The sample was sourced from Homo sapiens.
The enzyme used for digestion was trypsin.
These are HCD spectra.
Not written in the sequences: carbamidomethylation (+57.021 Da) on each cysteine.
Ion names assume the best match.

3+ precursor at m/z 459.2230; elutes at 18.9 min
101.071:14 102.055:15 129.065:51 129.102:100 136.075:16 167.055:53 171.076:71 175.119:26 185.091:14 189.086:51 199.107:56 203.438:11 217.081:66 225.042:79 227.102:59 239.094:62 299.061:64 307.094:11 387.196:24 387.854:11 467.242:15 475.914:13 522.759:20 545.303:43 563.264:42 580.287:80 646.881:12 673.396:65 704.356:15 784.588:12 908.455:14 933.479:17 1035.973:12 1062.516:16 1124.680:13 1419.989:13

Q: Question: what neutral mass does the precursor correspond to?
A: By the relation M = (m/z − 1.00728) × 3, M is 1374.647 Da.

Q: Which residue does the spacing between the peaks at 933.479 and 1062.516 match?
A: Gap of 129.037 observed, consistent with residue mass 129.043 for glutamate (E).

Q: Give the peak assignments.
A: 175.119 y1, 545.303 y4, 673.396 y5, 933.479 y7, 467.242 y7(2+), 1062.516 y8, 580.287 y9(2+), 387.196 y9(3+), 217.081 b2, 522.759 y8-H2O(2+), 189.086 a2, 101.071 Q immonium, 102.055 E immonium

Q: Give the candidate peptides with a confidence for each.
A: TDPEMEKELQR
Conf.: confident, 99%